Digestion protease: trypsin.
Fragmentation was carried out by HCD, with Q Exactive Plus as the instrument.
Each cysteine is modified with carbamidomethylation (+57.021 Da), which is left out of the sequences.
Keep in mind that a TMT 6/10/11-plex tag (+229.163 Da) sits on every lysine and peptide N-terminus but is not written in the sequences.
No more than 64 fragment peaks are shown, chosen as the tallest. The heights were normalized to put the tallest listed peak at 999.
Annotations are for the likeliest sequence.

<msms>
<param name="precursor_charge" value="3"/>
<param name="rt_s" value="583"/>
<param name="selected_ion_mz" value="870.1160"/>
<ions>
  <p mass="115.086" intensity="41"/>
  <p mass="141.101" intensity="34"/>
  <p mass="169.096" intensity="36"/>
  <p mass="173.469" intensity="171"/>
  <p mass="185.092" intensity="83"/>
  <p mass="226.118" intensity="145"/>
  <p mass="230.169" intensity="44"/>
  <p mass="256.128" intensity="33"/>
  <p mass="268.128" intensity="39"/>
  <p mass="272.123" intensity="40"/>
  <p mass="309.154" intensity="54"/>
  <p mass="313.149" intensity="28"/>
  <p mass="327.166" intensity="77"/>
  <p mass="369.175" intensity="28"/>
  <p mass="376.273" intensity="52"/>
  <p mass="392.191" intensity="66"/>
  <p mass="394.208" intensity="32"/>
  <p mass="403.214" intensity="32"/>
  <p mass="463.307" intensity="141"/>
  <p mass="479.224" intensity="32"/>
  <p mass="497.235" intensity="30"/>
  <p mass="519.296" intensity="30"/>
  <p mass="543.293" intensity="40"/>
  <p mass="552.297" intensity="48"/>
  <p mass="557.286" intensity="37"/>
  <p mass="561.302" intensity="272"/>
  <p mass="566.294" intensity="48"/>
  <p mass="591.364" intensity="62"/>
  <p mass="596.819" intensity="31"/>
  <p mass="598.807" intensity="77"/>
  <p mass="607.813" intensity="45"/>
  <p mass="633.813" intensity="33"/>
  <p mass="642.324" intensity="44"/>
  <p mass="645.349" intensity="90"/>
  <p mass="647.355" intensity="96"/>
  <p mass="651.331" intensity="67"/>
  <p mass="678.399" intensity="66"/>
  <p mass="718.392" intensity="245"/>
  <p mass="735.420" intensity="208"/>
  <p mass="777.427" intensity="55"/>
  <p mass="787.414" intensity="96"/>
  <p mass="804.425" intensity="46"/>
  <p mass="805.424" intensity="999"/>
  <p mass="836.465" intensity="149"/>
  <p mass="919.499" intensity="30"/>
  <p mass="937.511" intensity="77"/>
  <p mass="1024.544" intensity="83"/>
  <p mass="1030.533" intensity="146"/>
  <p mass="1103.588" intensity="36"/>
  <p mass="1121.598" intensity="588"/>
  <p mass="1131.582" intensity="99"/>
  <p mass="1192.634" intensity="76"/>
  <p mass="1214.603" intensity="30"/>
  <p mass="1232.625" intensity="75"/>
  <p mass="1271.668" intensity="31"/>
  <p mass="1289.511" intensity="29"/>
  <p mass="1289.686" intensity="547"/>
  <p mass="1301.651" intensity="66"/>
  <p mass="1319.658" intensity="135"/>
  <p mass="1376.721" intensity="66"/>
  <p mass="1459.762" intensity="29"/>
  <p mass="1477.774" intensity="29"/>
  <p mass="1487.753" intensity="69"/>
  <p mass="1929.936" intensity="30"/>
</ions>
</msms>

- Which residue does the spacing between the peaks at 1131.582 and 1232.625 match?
  The observed gap, 101.043, agrees with the residue mass of threonine (T), 101.048.

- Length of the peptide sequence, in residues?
  22 residues long.

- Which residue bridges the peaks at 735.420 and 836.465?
  A gap of 101.045 fits threonine (T), residue mass 101.048.

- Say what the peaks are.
  376.273 is y1, 463.307 is y2, 591.364 is y3, 678.399 is y4, 735.420 is y5, 836.465 is y6, 937.511 is y7, 1024.544 is y8, 1121.598 is y9, 561.302 is y9²⁺, 1192.634 is y10, 596.819 is y10²⁺, 1289.686 is y11, 645.349 is y11²⁺, 1376.721 is y12, 1477.774 is y13, 519.296 is b3, 647.355 is b4, 718.392 is b5, 805.424 is b6, 1030.533 is b8, 1131.582 is b9, 1232.625 is b10, 1319.658 is b11, 1487.753 is b13, 919.499 is y7-H2O, 1103.588 is y9-H2O, 552.297 is y9-H2O²⁺, 1271.668 is y11-H2O, 1459.762 is y13-H2O, 787.414 is b6-H2O, 1301.651 is b11-H2O, 777.427 is a6, 141.101 is int(PA-CO), 169.096 is int(PA), 185.092 is int(SP), 226.118 is int(PQ), 256.128 is int(ASP), 309.154 is int(PQT-H2O), 313.149 is int(SPQ), 327.166 is int(PQT), 230.169 is tag ion

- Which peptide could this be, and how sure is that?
  TTSQASPQTTSPAPSTTGSQSK
Confidence: 0.99

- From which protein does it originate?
  HTH La-type RNA-binding domain-containing protein (CTHT_0009940, G0S0G5, Chaetomium thermophilum), residues 17 to 38.